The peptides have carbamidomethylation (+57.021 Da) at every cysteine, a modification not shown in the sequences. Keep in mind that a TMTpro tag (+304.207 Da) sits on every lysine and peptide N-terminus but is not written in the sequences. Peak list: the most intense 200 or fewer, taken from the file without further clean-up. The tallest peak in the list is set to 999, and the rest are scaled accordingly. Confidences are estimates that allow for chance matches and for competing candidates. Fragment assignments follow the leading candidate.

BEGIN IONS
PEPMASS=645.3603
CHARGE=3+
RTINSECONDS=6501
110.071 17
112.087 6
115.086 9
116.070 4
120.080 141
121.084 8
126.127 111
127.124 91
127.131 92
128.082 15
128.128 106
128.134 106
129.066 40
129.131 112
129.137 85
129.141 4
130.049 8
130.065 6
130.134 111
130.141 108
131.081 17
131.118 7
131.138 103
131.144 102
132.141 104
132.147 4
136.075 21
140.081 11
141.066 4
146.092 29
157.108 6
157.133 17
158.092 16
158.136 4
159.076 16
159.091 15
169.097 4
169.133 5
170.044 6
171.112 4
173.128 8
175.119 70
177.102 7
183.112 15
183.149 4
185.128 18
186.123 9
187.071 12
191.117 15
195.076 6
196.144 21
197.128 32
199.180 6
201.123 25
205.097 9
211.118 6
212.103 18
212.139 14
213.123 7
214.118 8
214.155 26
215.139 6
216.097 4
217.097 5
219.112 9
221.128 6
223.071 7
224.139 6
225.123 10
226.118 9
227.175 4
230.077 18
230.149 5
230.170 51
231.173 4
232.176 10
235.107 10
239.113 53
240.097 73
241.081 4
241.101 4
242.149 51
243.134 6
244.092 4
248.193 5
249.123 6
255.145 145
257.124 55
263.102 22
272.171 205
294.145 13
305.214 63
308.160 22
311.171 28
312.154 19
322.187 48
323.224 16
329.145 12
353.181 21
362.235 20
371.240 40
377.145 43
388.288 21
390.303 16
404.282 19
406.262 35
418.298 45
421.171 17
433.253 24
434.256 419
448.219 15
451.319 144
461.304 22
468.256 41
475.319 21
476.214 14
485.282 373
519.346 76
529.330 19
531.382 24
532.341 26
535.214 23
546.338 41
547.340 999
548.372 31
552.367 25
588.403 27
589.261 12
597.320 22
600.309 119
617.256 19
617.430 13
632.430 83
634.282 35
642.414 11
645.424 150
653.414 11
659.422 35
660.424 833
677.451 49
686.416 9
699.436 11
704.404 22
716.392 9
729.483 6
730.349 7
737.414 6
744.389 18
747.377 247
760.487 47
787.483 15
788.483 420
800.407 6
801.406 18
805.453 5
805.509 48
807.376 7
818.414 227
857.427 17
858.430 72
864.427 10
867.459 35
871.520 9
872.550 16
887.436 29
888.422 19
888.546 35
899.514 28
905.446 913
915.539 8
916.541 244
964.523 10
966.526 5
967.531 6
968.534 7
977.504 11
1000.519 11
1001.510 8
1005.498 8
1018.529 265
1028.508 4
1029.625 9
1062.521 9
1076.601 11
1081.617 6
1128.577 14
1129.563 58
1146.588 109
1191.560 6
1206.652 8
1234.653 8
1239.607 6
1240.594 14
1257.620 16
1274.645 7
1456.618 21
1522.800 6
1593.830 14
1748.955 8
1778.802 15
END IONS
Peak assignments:
175.12 y1
272.17 y2
371.24 y3
186.12 y3 2+
485.28 y4
600.31 y5
747.38 y6
818.41 y7
905.45 y8
1018.53 y9
1146.59 y10
1274.65 y11
434.26 b1
547.34 b2
660.42 b3
788.48 b4
916.54 b5
1029.63 b6
157.11 y1-H2O
158.09 y1-NH3
255.15 y2-NH3
468.26 y4-NH3
730.35 y6-NH3
800.41 y7-H2O
887.44 y8-H2O
888.42 y8-NH3
1000.52 y9-H2O
1001.51 y9-NH3
1128.58 y10-H2O
1129.56 y10-NH3
1257.62 y11-NH3
529.33 b2-H2O
642.41 b3-H2O
899.51 b5-NH3
406.26 a1
519.35 a2
632.43 a3
760.49 a4
888.55 a5
967.53 prec 2+
131.08 SA-CO internal
141.07 SA-H2O internal
159.08 SA internal
169.13 VP-CO internal
173.13 IS-CO internal
183.11 IS-H2O internal
191.12 AF-CO internal
197.13 VP internal
199.18 LL-CO internal
201.12 IS internal
214.12 NV internal
214.16 LQ-CO internal
219.11 AF internal
227.18 LL internal
230.08 DN internal
235.11 FD-CO internal
242.15 LQ internal
257.12 QQ internal
263.10 FD internal
311.17 NVP internal
329.15 DNV internal
377.15 FDN internal
421.17 SAFD internal
476.21 FDNV internal
112.09 Imm-R-NH3
120.08 Imm-F
305.21 whole tag
126.13 tag reporter
127.12 tag reporter
127.13 tag reporter
128.13 tag reporter
128.13 tag reporter
129.13 tag reporter
129.14 tag reporter
129.14 tag reporter
130.13 tag reporter
130.14 tag reporter
131.14 tag reporter
131.14 tag reporter
132.14 tag reporter
132.15 tag reporter
121.08 Imm-F isotope
Proposed peptide: ELLQQISAFDNVPR
Est. probability: 99%
Formula: C80[13C]7H141N21[15N]2O26 | Theoretical neutral mass: 1933.0594 Da | Bonds covered: 13 of 13 | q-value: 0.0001 | Source protein: Cell growth-regulating nucleolar protein (Lyar, Q08288) | Neutral mass: 1933.059 Da | Residues whose order the peaks leave open: none

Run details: Species of origin: Mus musculus. The sample: material: chondrocytes; extract: total protein (unenriched); fraction: 10. Digestion enzyme: trypsin. The mass spectrometer used for acquisition was Orbitrap Fusion Lumos.